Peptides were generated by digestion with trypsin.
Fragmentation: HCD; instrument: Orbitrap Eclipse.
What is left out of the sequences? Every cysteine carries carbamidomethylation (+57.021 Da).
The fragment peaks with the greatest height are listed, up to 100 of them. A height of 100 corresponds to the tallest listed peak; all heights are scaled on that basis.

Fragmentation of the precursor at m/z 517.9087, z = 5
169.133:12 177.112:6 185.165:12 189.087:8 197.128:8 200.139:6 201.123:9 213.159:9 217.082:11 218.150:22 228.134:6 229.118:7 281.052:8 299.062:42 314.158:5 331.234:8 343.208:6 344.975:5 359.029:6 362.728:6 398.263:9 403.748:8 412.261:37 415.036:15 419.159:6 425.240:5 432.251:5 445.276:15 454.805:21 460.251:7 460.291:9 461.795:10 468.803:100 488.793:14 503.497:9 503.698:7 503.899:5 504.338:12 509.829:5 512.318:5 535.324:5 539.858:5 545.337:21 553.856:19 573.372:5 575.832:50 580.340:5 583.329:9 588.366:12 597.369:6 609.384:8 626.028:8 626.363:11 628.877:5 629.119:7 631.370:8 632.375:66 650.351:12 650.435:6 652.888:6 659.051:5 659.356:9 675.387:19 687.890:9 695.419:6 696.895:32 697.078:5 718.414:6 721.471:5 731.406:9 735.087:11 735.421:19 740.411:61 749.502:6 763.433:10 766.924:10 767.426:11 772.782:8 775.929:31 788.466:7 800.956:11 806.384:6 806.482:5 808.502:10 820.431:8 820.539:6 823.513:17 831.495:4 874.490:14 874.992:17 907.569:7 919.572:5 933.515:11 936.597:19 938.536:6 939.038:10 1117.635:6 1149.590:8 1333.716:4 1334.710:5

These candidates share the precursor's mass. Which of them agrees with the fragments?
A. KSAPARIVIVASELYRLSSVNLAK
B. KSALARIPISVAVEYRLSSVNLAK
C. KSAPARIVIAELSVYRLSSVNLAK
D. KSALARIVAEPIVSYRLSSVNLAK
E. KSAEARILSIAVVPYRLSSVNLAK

The answer is KSAPARIVIVASELYRLSSVNLAK, option A. Matched fragment ions of the b and y series: 20 for A, 8 for B, 14 for C, 7 for D and 8 for E.

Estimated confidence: 99%
Labelled peaks: 185.165 is int(IV-CO); 189.087 is int(SE-CO); 200.139 is y2-H2O; 201.123 is y2-NH3; 213.159 is int(IV); 217.082 is int(SE); 218.150 is y2; 228.134 is b5++; 331.234 is y3; 362.728 is b7++; 403.748 is b8-NH3++; 412.261 is b8++; 445.276 is y4; 460.291 is b9-NH3++; 468.803 is b9++; 509.829 is b10-NH3++; 545.337 is b11-NH3++; 553.856 is b11++; 575.832 is y10++; 588.366 is b12-H2O++; 597.369 is b12++; 631.370 is y6; 632.375 is y11++; 650.435 is int(PARIVI); 652.888 is b13-H2O++; 659.051 is y18+++; 687.890 is y12-H2O++; 696.895 is y12++; 718.414 is y7; 731.406 is y13-H2O++; 740.411 is y13++; 766.924 is y14-H2O++; 767.426 is y14-H2O++ M+1; 775.929 is y14++; 806.482 is b8-NH3; 823.513 is b8; 831.495 is y8; 919.572 is b9-NH3; 936.597 is b9